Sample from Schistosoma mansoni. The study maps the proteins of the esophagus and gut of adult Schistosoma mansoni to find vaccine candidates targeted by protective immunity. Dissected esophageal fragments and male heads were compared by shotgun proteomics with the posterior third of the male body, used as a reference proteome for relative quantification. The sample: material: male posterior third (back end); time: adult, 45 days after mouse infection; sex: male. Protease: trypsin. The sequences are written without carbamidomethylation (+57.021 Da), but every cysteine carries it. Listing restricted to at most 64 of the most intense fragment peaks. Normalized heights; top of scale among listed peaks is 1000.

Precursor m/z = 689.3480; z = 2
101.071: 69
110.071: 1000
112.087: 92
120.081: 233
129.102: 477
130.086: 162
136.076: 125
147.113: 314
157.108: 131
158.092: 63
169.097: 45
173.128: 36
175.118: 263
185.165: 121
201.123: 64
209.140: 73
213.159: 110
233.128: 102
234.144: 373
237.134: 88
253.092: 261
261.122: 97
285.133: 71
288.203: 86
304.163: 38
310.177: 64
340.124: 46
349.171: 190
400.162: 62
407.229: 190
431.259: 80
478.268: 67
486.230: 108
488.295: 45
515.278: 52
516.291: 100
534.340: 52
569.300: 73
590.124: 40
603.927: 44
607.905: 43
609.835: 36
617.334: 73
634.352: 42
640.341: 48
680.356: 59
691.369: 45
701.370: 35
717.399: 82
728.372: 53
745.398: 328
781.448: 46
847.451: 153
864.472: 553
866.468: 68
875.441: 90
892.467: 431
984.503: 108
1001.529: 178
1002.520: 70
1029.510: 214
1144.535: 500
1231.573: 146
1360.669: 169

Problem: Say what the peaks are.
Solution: 110.071: immonium H; 864.472: a7+; 129.102: y1-H2O+; 892.467: b7+; 234.144: y2+; 745.398: b6+; 147.113: y1+; 253.092: HD internal; 120.081: immonium F; 349.171: y3+; 130.086: y1-NH3+; 1231.573: b10+; 136.076: immonium Y; 486.230: y4+; 233.128: PY-CO internal; 516.291: b4+; 261.122: PY internal; 112.087: immonium R-NH3; 875.441: b7-NH3+; 237.134: b2-NH3+; 717.399: a6+; 617.334: b5+; 285.133: FH internal; 101.071: immonium Q; 201.123: VT internal; 400.162: FHD internal; 728.372: b6-NH3+; 340.124: HDS internal; 488.295: a4+; 173.128: VT-CO internal

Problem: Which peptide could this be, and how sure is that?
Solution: RPYVTQFHDSK
Confidence: secure
Next best: n/a

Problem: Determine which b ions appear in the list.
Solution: b4, b5, b6, b7 and b10.

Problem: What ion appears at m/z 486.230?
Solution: Assignment for m/z 486.230: y4+, i.e. the last 4 residues (HDSK), charge 1+.